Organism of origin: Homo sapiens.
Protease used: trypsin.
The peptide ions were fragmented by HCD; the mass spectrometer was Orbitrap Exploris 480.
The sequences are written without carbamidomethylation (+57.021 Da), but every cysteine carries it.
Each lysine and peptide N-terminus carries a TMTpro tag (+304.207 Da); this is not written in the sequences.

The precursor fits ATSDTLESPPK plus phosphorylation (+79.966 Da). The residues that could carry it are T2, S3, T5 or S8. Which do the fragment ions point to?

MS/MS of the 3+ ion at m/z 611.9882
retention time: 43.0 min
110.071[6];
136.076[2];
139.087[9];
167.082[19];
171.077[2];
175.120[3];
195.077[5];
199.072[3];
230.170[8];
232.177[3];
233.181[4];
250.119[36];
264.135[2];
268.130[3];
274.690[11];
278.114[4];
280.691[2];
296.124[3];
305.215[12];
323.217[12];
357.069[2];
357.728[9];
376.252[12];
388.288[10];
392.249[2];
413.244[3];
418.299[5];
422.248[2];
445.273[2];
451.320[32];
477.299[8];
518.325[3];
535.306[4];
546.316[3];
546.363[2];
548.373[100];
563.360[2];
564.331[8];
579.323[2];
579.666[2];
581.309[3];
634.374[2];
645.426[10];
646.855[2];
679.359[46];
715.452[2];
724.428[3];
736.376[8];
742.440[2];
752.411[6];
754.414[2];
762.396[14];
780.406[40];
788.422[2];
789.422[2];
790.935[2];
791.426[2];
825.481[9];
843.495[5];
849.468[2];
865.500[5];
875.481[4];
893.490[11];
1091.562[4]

The modified residue is S8: ATSDTLES(ph)PPK. Localization to S8 is in line with b5 at 780.406 and b6 at 893.490; localization to T5 is not. ion(s): b4 at 679.359, b5 at 780.406 and b6 at 893.490 | fits: S8 | does not fit: S3. Placement on S8 fits b4 at 679.359, b5 at 780.406 and b6 at 893.490; placement on T2 does not.

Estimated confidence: 99%
Ion assignments: 274.690 (y2++); 305.215 (intact tag); 323.217 (y3++); 357.728 (y4-H3PO4++); 376.252 (b1); 422.248 (y5-H3PO4++); 451.320 (y1); 477.299 (b2); 546.316 (b3-H2O); 548.373 (y2); 564.331 (b3); 645.426 (y3); 679.359 (b4); 752.411 (a5); 762.396 (b5-H2O); 780.406 (b5); 843.495 (y5-H3PO4); 865.500 (a6); 875.481 (b6-H2O); 893.490 (b6); 1091.562 (b8-H3PO4)